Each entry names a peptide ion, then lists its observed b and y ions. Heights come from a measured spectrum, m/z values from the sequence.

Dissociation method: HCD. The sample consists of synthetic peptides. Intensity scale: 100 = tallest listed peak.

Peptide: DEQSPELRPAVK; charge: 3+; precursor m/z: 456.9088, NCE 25
147.113	8	y1
245.077	36	b2
246.181	2	y2
342.232	10	y6^2+
373.135	7	b3
406.753	3	y7^2+
414.271	4	y4
455.279	60	y8^2+
460.167	3	b4
498.795	100	y9^2+
562.825	68	y10^2+
570.372	2	y5
627.346	2	y11^2+
683.456	3	y6
812.499	2	y7
909.552	9	y8

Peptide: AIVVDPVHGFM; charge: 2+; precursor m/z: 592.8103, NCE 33
150.058	5	y1
185.128	100	b2
284.197	38	b3
344.168	2	y6^2+
491.207	58	y4
590.276	3	y5
687.328	55	y6
802.355	35	y7
901.424	27	y8
1000.492	28	y9

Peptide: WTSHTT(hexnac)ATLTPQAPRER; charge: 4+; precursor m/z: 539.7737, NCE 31
175.119	24	y1
288.134	29	b2
427.236	81	y7^2+
477.759	71	y8^2+
534.301	30	y9^2+
584.825	73	y10^2+
620.344	100	y11^2+
700.838	79	b11^2+
772.407	25	y12^2+

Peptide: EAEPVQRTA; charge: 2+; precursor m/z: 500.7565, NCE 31
201.087	20	b2
287.669	2	y5^2+
336.195	42	y6^2+
347.204	13	y3
475.262	31	y4
574.331	16	y5
671.383	100	y6
800.426	9	y7

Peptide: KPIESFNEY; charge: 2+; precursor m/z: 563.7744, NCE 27
182.081	100	y1
226.155	7	b2
339.239	24	b3
408.716	7	b7^2+
425.167	3	y3
468.282	18	b4
473.237	13	b8^2+
555.314	16	b5
702.382	40	b6
816.425	66	b7
945.468	95	b8

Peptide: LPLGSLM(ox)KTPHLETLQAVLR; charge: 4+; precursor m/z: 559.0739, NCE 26
175.119	5	y1
211.144	11	b2
229.658	3	y4^2+
288.203	13	y2
293.687	7	y5^2+
350.229	1	y6^2+
387.271	21	y3
397.890	2	b11^3+
458.309	66	y4
478.599	6	b13^3+
512.281	15	b14^3+
521.816	1	y9^2+
549.976	4	b15^3+
581.366	2	b6
586.367	47	y5
590.346	3	y10^2+
592.662	7	b16^3+
596.331	11	b11^2+
616.341	1	b17^3+
637.356	15	y17^3+
638.872	5	y11^2+
652.873	2	b12^2+
675.050	47	y18^3+
689.396	3	y12^2+
699.451	5	y6
707.401	100	y19^3+
717.395	7	b13^2+
753.444	5	y13^2+
767.919	51	b14^2+
800.499	11	y7
824.461	28	b15^2+
826.961	3	y14^2+
888.490	11	b16^2+
924.008	5	b17^2+
929.541	6	y8
955.530	6	y17^2+
1042.625	2	y9

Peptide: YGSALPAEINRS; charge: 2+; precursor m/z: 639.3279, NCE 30
221.092	5	b2
308.124	6	b3
376.194	4	y3
379.161	10	b4
393.709	10	y7^2+
450.251	2	y8^2+
489.278	3	y4
492.245	6	b5
618.321	3	y5
689.358	3	y6
786.410	100	y7
899.495	8	y8
970.532	3	y9
1057.564	2	y10
1114.585	2	y11

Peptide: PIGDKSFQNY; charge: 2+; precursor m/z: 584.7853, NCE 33
182.081	38	y1
211.144	55	b2
268.166	8	b3
296.124	32	y2
373.198	2	b7^2+
383.193	29	b4
424.183	9	y3
437.227	11	b8^2+
494.248	7	b9^2+
511.287	21	b5
536.259	3	y9^2+
571.251	7	y4
598.320	10	b6
658.283	2	y5
745.388	14	b7
786.378	12	y6
873.446	34	b8
901.405	6	y7
958.427	100	y8
987.489	10	b9
1071.510	31	y9

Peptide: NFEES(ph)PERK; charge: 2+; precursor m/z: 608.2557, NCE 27
147.113	31	y1
262.119	100	b2
303.214	28	y2
391.161	46	b3
529.309	64	y4
696.308	33	y5
825.350	29	y6
954.393	62	y7
1069.399	26	b8

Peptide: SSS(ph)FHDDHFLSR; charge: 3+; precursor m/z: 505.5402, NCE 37
175.071	8	b2
175.119	36	y1
261.655	3	y4^2+
262.151	35	y2
330.185	17	y5^2+
375.235	84	y3
387.698	9	y6^2+
445.212	11	y7^2+
513.741	65	y8^2+
522.303	100	y4
587.275	12	y9^2+
659.362	48	y5
774.389	30	y6
889.416	54	y7
1026.475	8	y8

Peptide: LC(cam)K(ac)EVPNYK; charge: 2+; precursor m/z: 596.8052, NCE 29
147.113	9	y1
274.122	25	b2
310.176	11	y2
424.219	5	y3
444.228	14	b3
460.248	8	y7^2+
521.272	100	y4
540.263	58	y8^2+
573.270	13	b4
620.340	25	y5
672.339	8	b5
749.383	34	y6
883.434	1	b7
919.488	60	y7
1079.519	9	y8

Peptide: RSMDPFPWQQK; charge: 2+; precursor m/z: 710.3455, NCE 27
147.113	8	y1
275.171	11	y2
403.230	6	y3
416.195	3	b7^2+
490.208	100	b4
509.234	2	b8^2+
573.263	4	b9^2+
589.309	3	y4
637.293	4	b10^2+
686.362	35	y5
734.329	60	b6
831.382	3	b7
930.483	70	y7
1017.461	20	b8
1145.520	31	b9
1263.583	2	y10
1273.578	9	b10

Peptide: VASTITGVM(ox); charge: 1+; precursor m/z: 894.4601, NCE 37
166.053	100	y1
171.113	40	b2
258.145	32	b3
265.122	31	y2
322.143	10	y3
359.193	12	b4
423.191	21	y4
472.277	3	b5
573.324	1	b6
630.346	2	b7

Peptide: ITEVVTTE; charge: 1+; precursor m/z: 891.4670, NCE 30
215.139	25	b2
249.108	23	y2
344.182	80	b3
350.156	9	y3
443.250	100	b4
449.224	9	y4
542.318	22	b5